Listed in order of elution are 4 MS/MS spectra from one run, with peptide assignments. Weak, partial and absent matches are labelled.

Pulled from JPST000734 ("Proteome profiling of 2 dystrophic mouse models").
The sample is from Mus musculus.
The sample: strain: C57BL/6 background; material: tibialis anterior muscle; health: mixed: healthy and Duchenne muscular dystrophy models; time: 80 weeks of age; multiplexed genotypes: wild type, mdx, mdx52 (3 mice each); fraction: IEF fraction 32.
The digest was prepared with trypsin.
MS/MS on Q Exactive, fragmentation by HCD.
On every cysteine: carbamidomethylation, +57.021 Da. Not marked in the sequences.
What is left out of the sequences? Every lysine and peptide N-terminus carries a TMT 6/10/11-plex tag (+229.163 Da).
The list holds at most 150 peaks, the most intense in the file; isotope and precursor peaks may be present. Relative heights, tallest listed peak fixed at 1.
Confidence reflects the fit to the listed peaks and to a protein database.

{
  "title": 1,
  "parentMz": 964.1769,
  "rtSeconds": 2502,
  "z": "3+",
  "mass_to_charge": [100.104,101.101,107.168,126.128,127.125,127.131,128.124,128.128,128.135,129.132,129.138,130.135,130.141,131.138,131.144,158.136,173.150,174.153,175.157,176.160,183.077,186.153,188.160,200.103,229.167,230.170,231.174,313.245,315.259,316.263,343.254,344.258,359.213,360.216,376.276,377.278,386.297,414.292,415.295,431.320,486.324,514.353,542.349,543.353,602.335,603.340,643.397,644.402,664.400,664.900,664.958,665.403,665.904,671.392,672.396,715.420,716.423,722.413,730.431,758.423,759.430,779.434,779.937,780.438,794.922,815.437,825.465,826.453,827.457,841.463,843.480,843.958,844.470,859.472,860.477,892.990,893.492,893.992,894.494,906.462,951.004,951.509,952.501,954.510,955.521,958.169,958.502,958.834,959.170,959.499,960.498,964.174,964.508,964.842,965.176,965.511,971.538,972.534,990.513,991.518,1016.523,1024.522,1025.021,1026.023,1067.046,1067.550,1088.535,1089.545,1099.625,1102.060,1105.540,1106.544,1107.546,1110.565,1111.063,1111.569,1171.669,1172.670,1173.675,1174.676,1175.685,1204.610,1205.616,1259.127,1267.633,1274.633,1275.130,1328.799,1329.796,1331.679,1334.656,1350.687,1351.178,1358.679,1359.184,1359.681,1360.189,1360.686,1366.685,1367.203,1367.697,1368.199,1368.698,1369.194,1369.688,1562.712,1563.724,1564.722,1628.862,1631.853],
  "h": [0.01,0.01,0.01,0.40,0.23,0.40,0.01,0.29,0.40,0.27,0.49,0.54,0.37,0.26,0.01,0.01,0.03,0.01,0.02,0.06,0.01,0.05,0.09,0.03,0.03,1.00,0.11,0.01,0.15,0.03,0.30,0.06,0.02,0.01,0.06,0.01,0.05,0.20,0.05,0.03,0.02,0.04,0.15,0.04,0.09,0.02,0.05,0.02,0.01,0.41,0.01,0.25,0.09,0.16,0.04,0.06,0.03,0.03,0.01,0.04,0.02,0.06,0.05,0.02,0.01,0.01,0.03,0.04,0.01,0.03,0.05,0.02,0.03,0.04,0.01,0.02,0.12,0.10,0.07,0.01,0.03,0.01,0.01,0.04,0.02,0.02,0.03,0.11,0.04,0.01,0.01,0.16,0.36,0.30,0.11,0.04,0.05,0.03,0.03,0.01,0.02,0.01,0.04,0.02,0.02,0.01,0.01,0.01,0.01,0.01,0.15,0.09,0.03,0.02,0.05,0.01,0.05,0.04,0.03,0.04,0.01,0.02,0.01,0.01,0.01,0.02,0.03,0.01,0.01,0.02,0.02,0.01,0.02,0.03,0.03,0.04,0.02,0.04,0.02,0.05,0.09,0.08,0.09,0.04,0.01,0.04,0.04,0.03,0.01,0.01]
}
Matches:
1. LAQESTMDVENDKQQLD[Dehydrated]EK [0.75]
2. LAQESTMDVENDKQQLDE[Dehydrated]K [0.10]
Organism: Mus musculus
Labelled peaks, taking the likeliest candidate: y1 +K at 376.276; y3 +D[Dehydrated]E at 602.335; y4 +L at 715.420; y5 +Q at 843.480; y6 +Q at 971.538; y7 +K at 1328.799; y7²⁺ at 664.900; y8²⁺ +D at 722.413; y9²⁺ +N at 779.434; y10²⁺ +E at 843.958; y11²⁺ +V at 893.492; y12²⁺ +D at 951.004; y13²⁺ +M at 1016.523; y14²⁺ +T at 1067.046; y15²⁺ +S at 1110.565; y18²⁺ +AQE at 1274.633; b1 +L at 343.254; b2 +A at 414.292; b3 +Q at 542.349; b4 +E at 671.392; b5 +S at 758.423; b6 +T at 859.472; b7 +M at 990.513; b8 +D at 1105.540; b9 +V at 1204.610; b12 +END at 1562.712; b14²⁺ +KQ at 1024.522; y5-H2O at 825.465; y5-NH3 at 826.453; y6-NH3 at 954.510; y15-NH3²⁺ at 1102.060; b6-H2O at 841.463; a1 at 315.259; a2 at 386.297; a3 at 514.353; a4 at 643.397; a5 at 730.431; precursor-H2O³⁺ at 958.169; precursor³⁺ at 964.174; internal-AQ at 200.103; internal-KQ at 486.324; intact tag at 230.170; reporter at 126.128; reporter at 127.125; reporter at 127.131; reporter at 128.124; reporter at 128.128; reporter at 128.135; reporter at 129.132; reporter at 129.138; reporter at 130.135; reporter at 130.141; reporter at 131.138; reporter at 131.144; intact tag 13C at 231.174; a1 13C at 316.263; b1 13C at 344.258; y1 13C at 377.278; b2 13C at 415.295; b3 13C at 543.353; y3 13C at 603.340; a4 13C at 644.402; y7²⁺ 13C at 665.403; y7²⁺ 13C2 at 665.904; b4 13C at 672.396; y4 13C at 716.423; b5 13C at 759.430; y9²⁺ 13C at 779.937; y9²⁺ 13C2 at 780.438; y5-NH3 13C at 827.457; b6 13C at 860.477; y11²⁺ 13C at 893.992; y11²⁺ 13C2 at 894.494; y12²⁺ 13C at 951.509; y6-NH3 13C at 955.521; precursor-H2O³⁺ 13C at 958.502; precursor³⁺ 13C at 964.508; precursor³⁺ 13C2 at 964.842; precursor³⁺ 13C3 at 965.176; y6 13C at 972.534; b7 13C at 991.518; y14²⁺ 13C at 1067.550; b8 13C at 1106.544; b8 13C2 at 1107.546; y15²⁺ 13C at 1111.063; y15²⁺ 13C2 at 1111.569; b9 13C at 1205.616; y18²⁺ 13C at 1275.130; y7 13C at 1329.796; b12 13C at 1563.724; b12 13C2 at 1564.722

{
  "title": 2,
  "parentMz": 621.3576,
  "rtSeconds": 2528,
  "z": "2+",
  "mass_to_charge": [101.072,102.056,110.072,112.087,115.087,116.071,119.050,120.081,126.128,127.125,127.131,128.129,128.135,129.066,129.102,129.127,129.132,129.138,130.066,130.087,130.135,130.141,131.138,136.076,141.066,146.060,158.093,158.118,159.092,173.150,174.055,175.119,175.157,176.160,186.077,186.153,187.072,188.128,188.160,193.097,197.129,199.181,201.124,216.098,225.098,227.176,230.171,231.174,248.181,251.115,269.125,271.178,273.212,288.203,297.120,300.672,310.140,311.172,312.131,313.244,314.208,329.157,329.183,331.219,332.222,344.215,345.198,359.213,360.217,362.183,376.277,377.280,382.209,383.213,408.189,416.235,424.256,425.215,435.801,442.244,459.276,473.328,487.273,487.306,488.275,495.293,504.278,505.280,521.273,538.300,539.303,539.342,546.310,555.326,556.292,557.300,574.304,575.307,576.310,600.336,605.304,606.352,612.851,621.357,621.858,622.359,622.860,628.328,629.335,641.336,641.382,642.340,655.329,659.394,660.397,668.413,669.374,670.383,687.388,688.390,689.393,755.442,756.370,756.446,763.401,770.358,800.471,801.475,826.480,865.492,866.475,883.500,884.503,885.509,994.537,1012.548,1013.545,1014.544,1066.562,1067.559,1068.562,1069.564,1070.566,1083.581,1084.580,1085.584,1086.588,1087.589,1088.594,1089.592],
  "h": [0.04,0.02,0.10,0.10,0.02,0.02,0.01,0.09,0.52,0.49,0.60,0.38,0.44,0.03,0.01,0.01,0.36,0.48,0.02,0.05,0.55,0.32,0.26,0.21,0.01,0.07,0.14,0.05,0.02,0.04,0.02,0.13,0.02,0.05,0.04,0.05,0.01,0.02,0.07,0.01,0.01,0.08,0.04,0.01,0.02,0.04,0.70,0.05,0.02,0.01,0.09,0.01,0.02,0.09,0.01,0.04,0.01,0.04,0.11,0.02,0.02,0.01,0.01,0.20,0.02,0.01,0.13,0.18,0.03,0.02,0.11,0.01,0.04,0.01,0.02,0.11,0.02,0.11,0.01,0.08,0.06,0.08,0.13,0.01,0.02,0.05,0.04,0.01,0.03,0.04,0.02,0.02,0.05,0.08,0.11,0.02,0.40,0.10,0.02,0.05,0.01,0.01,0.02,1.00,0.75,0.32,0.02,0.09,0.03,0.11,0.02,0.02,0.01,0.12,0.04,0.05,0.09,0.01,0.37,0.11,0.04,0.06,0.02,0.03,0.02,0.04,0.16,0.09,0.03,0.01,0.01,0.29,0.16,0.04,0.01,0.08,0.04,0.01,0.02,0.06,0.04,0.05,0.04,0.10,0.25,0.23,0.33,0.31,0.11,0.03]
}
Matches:
1. EGASILLD[Dehydrated]GR [0.85]
Share of listed intensity explained: 73%
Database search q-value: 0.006
Organism: Mus musculus
Labelled peaks: y1 +R at 175.119; y3 +D[Dehydrated]G at 329.157; y4 +L at 442.244; y5 +L at 555.326; y6 +I at 668.413; y7 +S at 755.442; y8 +A at 826.480; y9 +G at 883.500; b1 +E at 359.213; b2 +G at 416.235; b3 +A at 487.273; b4 +S at 574.304; b5 +I at 687.388; b6 +L at 800.471; y1-NH3 at 158.093; y3-NH3 at 312.131; y4-NH3 at 425.215; y5-NH3 at 538.300; y9-H2O at 865.492; y9-NH3 at 866.475; b4-H2O at 556.292; b5-H2O at 669.374; a1 at 331.219; a3 at 459.276; a4 at 546.310; a5 at 659.394; precursor²⁺ at 621.357; internal-GA-CO at 101.072; internal-GA at 129.066; internal-IL-CO at 199.181; internal-SI at 201.124; internal-GAS at 216.098; internal-IL at 227.176; internal-SIL at 314.208; internal-GASI at 329.183; imm E at 102.056; imm R-NH3 at 112.087; intact tag at 230.171; reporter at 126.128; reporter at 127.125; reporter at 127.131; reporter at 128.129; reporter at 128.135; reporter at 129.127; reporter at 129.132; reporter at 129.138; reporter at 130.135; reporter at 130.141; reporter at 131.138; intact tag 13C at 231.174; a1 13C at 332.222; b1 13C at 360.217; b3 13C at 488.275; y5-NH3 13C at 539.303; b4-H2O 13C at 557.300; b4 13C at 575.307; b4 13C2 at 576.310; precursor²⁺ 13C at 621.858; precursor²⁺ 13C2 at 622.359; precursor²⁺ 13C3 at 622.860; a5 13C at 660.397; b5-H2O 13C at 670.383; b5 13C at 688.390; b5 13C2 at 689.393; y7 13C at 756.446; b6 13C at 801.475; y9 13C at 884.503; y9 13C2 at 885.509

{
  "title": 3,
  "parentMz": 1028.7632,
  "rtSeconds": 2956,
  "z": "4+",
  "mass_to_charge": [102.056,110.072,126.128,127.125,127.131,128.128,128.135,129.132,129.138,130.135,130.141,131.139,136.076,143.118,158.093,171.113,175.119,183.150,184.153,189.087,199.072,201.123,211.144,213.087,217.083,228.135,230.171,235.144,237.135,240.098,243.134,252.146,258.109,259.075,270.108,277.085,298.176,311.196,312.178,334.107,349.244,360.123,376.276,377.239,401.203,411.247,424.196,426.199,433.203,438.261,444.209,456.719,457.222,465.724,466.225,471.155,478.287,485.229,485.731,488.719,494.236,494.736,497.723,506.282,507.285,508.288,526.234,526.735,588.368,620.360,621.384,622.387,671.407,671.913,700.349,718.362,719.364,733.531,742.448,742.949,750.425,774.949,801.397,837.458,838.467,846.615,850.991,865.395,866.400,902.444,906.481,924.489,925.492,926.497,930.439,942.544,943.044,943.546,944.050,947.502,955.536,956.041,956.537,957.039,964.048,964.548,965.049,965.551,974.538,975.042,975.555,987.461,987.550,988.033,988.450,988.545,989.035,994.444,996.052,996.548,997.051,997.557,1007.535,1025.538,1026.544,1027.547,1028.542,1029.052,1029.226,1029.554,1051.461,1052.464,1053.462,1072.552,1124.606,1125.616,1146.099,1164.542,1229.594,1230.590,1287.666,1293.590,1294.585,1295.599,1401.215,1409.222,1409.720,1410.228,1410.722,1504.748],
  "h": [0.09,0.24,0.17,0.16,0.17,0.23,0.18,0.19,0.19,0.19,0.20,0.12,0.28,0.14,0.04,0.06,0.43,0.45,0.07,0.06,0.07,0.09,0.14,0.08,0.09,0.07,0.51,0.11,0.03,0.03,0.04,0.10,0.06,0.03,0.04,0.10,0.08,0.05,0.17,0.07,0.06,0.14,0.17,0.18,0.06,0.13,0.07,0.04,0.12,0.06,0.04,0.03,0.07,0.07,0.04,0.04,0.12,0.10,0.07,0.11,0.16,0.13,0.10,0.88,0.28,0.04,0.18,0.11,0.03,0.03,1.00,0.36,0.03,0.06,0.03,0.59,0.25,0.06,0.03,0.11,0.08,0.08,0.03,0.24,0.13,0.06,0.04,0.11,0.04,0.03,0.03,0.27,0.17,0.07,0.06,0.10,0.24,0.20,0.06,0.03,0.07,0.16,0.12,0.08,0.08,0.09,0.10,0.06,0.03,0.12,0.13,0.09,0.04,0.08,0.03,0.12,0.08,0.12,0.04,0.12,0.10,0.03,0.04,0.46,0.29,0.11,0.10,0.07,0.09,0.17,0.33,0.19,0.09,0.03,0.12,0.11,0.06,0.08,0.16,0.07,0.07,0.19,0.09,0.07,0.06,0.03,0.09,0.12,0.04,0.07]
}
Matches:
1. FEPDM[Oxidation]EGLEPISTEKTEQASEYVTSSEPIVHR as its M+2 isotope [0.65]
2. FEPDM[Oxidation]EGLEPISTEKTEQ[Deamidated]ASEYVTSSEPIVHR as its M+1 isotope [0.35]
Organism: Mus musculus
Labelled peaks, taking the likeliest candidate: y1 +R at 175.119; y2 +H at 312.178; y3 +V at 411.247; y5 +PI at 621.384; y5²⁺ at 311.196; y6 +E at 750.425; y7 +S at 837.458; y8 +S at 924.489; y9 +T at 1025.538; y10 +V at 1124.606; y11 +Y at 1287.666; y23²⁺ at 1409.222; b1 +F at 377.239; b2 +E at 506.282; b4 +PD at 718.362; b5 +M[Oxidation] at 865.395; b6 +E at 994.444; b7 +G at 1051.461; b8 +L at 1164.542; b9 +E at 1293.590; y1-NH3 at 158.093; y8-H2O at 906.481; y9-H2O at 1007.535; b4-H2O at 700.349; b5-CH4SO at 801.397; b6-CH4SO at 930.439; b7-CH4SO at 987.461; b9-CH4SO at 1229.594; a1 at 349.244; a2 at 478.287; internal-GL-CO at 143.118; internal-GL at 171.113; internal-PI-CO at 183.150; internal-ST at 189.087; internal-SE-H2O at 199.072; internal-IS at 201.123; internal-PI at 211.144; internal-PD at 213.087; internal-SE at 217.083; internal-VH at 237.135; internal-EQ-H2O at 240.098; internal-LE at 243.134; internal-EQ at 258.109; internal-M[Oxidation]E-H2O at 259.075; internal-M[Oxidation]E at 277.085; internal-PIS at 298.176; internal-M[Oxidation]EG at 334.107; internal-PDM[Oxidation] at 360.123; imm E at 102.056; imm H at 110.072; imm Y at 136.076; intact tag at 230.171; reporter at 126.128; reporter at 127.125; reporter at 127.131; reporter at 128.128; reporter at 128.135; reporter at 129.132; reporter at 129.138; reporter at 130.135; reporter at 130.141; reporter at 131.139; internal-PI-CO 13C at 184.153; b2 13C at 507.285; b2 13C2 at 508.288; y5 13C at 622.387; b4 13C at 719.364; y7 13C at 838.467; b5 13C at 866.400; y8 13C at 925.492; y8 13C2 at 926.497; y9 13C at 1026.544; y9 13C2 at 1027.547; y9 13C3 at 1028.542; b7 13C at 1052.464; b7 13C2 at 1053.462; y10 13C at 1125.616; b9-CH4SO 13C at 1230.590; b9 13C at 1294.585; b9 13C2 at 1295.599; y23²⁺ 13C at 1409.720; y23²⁺ 13C2 at 1410.228; y23²⁺ 13C3 at 1410.722

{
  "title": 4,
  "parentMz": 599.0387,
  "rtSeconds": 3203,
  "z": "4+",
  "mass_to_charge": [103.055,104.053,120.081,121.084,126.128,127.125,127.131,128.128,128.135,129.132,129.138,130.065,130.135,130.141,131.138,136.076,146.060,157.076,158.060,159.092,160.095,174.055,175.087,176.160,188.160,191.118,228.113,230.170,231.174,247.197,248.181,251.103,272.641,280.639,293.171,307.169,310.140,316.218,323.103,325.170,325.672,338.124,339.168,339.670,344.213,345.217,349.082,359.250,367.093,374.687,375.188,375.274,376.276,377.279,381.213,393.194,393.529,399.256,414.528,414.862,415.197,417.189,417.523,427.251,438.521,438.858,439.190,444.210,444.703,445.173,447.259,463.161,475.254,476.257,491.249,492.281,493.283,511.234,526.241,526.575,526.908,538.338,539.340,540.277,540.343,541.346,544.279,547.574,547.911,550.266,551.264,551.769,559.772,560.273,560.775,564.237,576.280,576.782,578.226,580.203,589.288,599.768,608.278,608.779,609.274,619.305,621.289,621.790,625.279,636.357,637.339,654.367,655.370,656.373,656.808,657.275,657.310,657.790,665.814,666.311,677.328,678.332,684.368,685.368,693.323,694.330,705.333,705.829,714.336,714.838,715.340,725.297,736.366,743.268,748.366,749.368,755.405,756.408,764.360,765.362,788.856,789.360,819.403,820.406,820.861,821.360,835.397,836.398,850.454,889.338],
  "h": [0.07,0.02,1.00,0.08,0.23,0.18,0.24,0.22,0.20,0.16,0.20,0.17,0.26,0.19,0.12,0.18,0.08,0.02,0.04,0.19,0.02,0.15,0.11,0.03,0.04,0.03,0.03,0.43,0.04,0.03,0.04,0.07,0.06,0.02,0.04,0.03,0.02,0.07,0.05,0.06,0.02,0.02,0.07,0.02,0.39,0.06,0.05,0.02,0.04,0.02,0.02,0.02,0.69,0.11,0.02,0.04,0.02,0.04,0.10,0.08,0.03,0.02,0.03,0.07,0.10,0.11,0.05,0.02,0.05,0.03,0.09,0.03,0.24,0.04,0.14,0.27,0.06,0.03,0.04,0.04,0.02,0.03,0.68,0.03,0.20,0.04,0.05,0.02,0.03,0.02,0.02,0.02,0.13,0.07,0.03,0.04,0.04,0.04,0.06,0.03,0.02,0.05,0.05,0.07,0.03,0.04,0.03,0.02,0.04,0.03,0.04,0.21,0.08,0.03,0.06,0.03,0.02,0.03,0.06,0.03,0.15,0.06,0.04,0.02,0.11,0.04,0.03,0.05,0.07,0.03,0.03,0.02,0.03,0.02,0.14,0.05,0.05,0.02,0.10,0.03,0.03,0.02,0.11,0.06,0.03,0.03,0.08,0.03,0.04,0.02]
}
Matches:
1. NM[Oxidation]WAAFPPDVGGNVDYK with a calcium ion in place of two protons (+37.947 Da) (unlocalised) [0.50]
2. NMW[Oxidation]AAFPPDVGGNVDYK with a calcium ion in place of two protons (+37.947 Da); the site is not settled [0.35]
Labelled peaks, taking the likeliest candidate: y1 +K at 376.276; y2 +Y at 539.340; y3 +D at 654.367; y10²⁺ at 665.814; y11²⁺ +P at 714.336; b1 +N at 344.213; b2 +M[Oxidation] at 491.249; b3 +W at 677.328; b4 +A at 748.366; b5 +A at 819.403; y1-NH3 at 359.250; y3-H2O at 636.357; y3-NH3 at 637.339; y5-NH3 at 850.454; y9-H2O²⁺ at 608.278; y10-H2O²⁺ at 656.808; y11-H2O²⁺ at 705.333; y11-NH3²⁺ at 705.829; b2-CH4SO at 427.251; b4-CH4SO at 684.368; b5-CH4SO at 755.405; a1 at 316.218; internal-D[Cation:Ca]VGG at 367.093; imm M at 104.053; imm F at 120.081; imm Y at 136.076; imm W at 159.092; intact tag at 230.170; reporter at 126.128; reporter at 127.125; reporter at 127.131; reporter at 128.128; reporter at 128.135; reporter at 129.132; reporter at 129.138; reporter at 130.135; reporter at 130.141; reporter at 131.138; imm F 13C at 121.084; imm W 13C at 160.095; intact tag 13C at 231.174; b1 13C at 345.217; y1 13C at 377.279; y2 13C at 540.343; y2 13C2 at 541.346; y9-H2O²⁺ 13C at 608.779; y3 13C at 655.370; y3 13C2 at 656.373; y10-H2O²⁺ 13C at 657.310; y10²⁺ 13C at 666.311; b3 13C at 678.332; b4-CH4SO 13C at 685.368; y11²⁺ 13C at 714.838; y11²⁺ 13C2 at 715.340; b4 13C at 749.368; b5-CH4SO 13C at 756.408; b5 13C at 820.406